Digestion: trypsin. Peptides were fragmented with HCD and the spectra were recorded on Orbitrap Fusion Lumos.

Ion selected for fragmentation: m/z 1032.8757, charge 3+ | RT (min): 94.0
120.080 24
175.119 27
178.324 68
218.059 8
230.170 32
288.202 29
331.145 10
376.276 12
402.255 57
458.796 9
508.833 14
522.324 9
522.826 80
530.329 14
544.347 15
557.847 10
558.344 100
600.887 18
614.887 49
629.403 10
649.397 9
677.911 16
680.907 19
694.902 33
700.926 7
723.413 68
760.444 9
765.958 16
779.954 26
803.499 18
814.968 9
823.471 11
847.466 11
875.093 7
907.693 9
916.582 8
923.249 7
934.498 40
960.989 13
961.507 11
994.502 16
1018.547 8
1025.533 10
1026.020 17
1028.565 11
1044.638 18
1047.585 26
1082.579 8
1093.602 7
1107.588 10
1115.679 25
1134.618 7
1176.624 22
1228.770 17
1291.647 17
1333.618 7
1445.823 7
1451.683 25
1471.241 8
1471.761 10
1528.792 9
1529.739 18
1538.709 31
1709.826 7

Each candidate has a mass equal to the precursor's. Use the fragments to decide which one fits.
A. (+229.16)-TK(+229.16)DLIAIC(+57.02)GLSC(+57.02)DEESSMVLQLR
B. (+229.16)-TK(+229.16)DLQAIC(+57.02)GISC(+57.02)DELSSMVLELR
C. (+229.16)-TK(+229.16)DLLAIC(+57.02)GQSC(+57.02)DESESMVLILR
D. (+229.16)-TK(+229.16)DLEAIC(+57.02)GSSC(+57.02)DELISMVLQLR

B = (+229.16)-TK(+229.16)DLQAIC(+57.02)GISC(+57.02)DELSSMVLELR. A count of matched b and y ions gives 6 for A, 28 for B, 15 for C and 6 for D.

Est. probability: 99%
Peak assignments: 175.119: y1, 288.202: y2, 530.329: y4, 629.403: y5, 760.444: y6, 847.466: y7, 934.498: y8, 1047.585: y9, 1176.624: y10, 1291.647: y11, 1451.683: y12, 1538.709: y13, 803.499: b3, 402.255: b3++, 916.582: b4, 458.796: b4++, 1044.638: b5, 522.826: b5++, 1115.679: b6, 558.344: b6++, 1228.770: b7, 614.887: b7++, 694.902: b8++, 1445.823: b9, 723.413: b9++, 779.954: b10++, 823.471: b11++, 960.989: b13++, 218.059: C(+57.02)G internal, 331.145: IC(+57.02)G internal, 230.170: cleaved tag